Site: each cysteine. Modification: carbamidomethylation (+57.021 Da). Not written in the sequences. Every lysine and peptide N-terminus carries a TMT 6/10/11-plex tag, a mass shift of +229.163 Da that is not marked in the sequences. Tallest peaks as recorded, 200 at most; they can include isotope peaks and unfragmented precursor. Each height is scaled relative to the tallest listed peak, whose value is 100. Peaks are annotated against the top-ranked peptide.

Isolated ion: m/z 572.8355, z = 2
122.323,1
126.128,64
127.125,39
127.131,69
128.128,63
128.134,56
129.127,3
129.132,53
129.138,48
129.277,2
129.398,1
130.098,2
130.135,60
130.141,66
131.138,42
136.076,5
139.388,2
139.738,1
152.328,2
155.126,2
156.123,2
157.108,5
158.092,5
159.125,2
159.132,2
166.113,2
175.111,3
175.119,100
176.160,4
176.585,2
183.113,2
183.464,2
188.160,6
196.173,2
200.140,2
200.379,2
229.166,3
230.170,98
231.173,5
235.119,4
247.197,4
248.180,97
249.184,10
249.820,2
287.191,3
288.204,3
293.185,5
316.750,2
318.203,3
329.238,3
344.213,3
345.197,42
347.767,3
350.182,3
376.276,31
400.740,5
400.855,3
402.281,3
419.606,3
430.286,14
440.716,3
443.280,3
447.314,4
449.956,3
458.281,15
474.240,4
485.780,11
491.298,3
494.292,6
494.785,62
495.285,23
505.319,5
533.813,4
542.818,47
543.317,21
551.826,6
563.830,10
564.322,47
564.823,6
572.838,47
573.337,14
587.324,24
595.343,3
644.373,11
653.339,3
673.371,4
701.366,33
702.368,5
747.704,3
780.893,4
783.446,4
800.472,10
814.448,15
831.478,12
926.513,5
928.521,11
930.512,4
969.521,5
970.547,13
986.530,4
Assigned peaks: 175.119 is y1 +R | 800.472 is y6 | 400.740 is y6^2 | 345.197 is b1 +D | 458.281 is b2 +I | 587.324 is b3 +E | 701.366 is b4 +N | 814.448 is b5 +L | 970.547 is b6 +R | 485.780 is b6^2 | 157.108 is y1-H2O | 158.092 is y1-NH3 | 783.446 is y6-NH3 | 430.286 is a2 | 673.371 is a4 | 563.830 is p-H2O^2 | 564.322 is p-NH3^2 | 572.838 is p^2 | 230.170 is whole tag | 126.128 is reporter ion | 127.125 is reporter ion | 127.131 is reporter ion | 128.128 is reporter ion | 128.134 is reporter ion | 129.127 is reporter ion | 129.132 is reporter ion | 129.138 is reporter ion | 130.135 is reporter ion | 130.141 is reporter ion | 131.138 is reporter ion | 231.173 is whole tag M+1 | 564.823 is p-NH3^2 M+1 | 573.337 is p^2 M+1 | 702.368 is b4 M+1
Interpretation: DIENLRR 0.85; else another sequence or form 0.15
PTMs: only the fixed ones
Elemental formula: C45[13C]4H86N15[15N]O15
Theoretical neutral mass: 1143.6563 Da
Mass error: +0.1 ppm
Cleavages seen: 6 of 6
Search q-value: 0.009
Protein match: Kinectin (KTN1, Q86UP2)
Location: 1198-1204
Measured neutral mass: 1143.656 Da
Order not shown by the fragments: none

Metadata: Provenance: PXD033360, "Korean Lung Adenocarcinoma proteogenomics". The biological source of the sample is Homo sapiens. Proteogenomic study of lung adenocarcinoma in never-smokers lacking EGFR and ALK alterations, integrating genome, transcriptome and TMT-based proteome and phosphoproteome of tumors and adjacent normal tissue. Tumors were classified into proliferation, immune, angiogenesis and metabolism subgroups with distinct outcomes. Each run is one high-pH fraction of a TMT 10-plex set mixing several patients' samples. Sample conditions: material: lung tissue; clinical group: never-smoker lung adenocarcinoma without EGFR or ALK alteration; extract: tryptic peptides, high-pH reversed-phase fraction, global proteome; fraction: 7. Proteins were subjected to digestion with trypsin. Tandem mass spectra were obtained on Q Exactive by means of HCD fragmentation.